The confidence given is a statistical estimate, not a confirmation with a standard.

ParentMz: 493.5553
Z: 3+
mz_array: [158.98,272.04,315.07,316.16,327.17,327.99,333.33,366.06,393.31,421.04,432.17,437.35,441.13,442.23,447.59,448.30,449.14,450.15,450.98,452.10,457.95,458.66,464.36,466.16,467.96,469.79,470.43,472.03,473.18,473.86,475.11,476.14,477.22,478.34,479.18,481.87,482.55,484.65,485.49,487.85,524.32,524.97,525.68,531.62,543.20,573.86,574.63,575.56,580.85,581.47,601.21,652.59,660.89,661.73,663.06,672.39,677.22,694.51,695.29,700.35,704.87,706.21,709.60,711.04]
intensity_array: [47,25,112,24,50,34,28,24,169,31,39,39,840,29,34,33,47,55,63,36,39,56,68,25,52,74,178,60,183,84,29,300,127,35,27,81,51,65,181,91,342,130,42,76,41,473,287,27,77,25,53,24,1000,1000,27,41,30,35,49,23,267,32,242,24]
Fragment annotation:
y4: 543.20
y5: 672.39
y6²⁺: 393.31
y8²⁺: 524.32
y9²⁺: 573.86
y10²⁺: 660.89
y10³⁺: 441.13
b2: 158.98
b4: 432.17
b3-H2O: 315.07
p-H2O³⁺: 487.85
Ranking:
1. ASC[+71.0371]VFDIEAC[+57.0215]HR (prob. 90%)
Chemical formula: C61H95N19O20S2 | Monoisotopic mass: 1477.6442 Da | Mass error: -0.1 ppm | Cleavages seen: 6 of 11 | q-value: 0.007 | Protein: PDZ domain-containing protein 8 (Pdzd8, B9EJ80) | Residues: 691-702 | Taxon: Mus musculus | Precursor neutral mass: 1477.644 Da | Residues whose order the peaks leave open: A1-S2, F5-D6, A9-R12

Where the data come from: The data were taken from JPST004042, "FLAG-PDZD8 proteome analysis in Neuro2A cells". This sample is of Mus musculus origin. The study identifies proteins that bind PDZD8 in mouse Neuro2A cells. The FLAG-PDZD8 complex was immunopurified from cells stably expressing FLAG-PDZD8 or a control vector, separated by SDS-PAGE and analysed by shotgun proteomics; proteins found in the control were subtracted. The sample: strain: Neuro2A; material: cells; extract: anti-FLAG immunoprecipitate, SDS-PAGE separated. Proteolytic enzyme: trypsin. Data acquired on LTQ Orbitrap. The fragment scans are low resolution (about ±0.5 m/z).